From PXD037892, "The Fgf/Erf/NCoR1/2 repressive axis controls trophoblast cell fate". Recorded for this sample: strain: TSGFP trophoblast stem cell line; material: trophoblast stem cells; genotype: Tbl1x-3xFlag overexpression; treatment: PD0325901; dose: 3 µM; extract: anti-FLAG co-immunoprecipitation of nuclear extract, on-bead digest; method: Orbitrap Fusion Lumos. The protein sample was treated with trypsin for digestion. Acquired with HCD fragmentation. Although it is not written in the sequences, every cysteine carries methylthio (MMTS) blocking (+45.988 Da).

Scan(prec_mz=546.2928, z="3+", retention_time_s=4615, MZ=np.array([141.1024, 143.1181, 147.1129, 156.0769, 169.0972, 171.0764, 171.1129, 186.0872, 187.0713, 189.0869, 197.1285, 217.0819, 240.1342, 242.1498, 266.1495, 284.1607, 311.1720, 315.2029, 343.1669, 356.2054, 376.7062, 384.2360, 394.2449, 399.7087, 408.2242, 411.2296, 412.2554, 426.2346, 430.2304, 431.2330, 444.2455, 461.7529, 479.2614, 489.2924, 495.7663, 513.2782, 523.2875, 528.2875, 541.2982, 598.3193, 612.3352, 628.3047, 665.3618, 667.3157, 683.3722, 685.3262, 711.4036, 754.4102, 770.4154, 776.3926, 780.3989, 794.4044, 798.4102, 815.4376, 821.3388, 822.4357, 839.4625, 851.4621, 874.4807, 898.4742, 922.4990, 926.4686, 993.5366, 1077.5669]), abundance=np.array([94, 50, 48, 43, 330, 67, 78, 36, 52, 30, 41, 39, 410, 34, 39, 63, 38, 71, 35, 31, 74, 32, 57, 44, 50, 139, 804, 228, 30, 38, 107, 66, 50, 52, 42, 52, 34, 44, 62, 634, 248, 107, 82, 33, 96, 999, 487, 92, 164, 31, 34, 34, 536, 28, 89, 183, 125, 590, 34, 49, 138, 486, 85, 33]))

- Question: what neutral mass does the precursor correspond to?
  1635.857 Da, the result of (m/z minus 1.00728) times 3.

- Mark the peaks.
    147.1129 y1 +K
  315.2029 y3 +PA
  412.2554 y4 +P
  541.2982 y5 +E
  598.3193 y6 +G
  711.4036 y7 +L
  356.2054 y7++
  839.4625 y8 +Q
  384.2360 b3 +RLN
  513.2782 b4 +E
  628.3047 b5 +D
  685.3262 b6 +G
  343.1669 b6++
  798.4102 b7 +L
  399.7087 b7++
  926.4686 b8 +Q
  394.2449 y4-H2O
  523.2875 y5-H2O
  822.4357 y8-NH3
  411.2296 y8-H2O++
  667.3157 b6-H2O
  780.3989 b7-H2O
  770.4154 a7
  898.4742 a8
  141.1024 PA-CO internal
  143.1181 GL-CO internal
  169.0972 PA internal
  171.1129 GL internal
  187.0713 GE internal
  242.1498 LQ internal
  266.1495 PPA internal

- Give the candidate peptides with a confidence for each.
  RLNEDGLQLGEPPAK, 99%

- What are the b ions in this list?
  b3, b4, b5, b6, b7 and b8.

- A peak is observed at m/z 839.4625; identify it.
  m/z 839.4625 is labelled y8, which refers to the last 8 residues (QLGEPPAK), charge 1+.

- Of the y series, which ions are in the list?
  y1, y3, y4, y5, y6, y7 and y8.

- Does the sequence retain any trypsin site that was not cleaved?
  No cut occurred after R1, so the count is 1.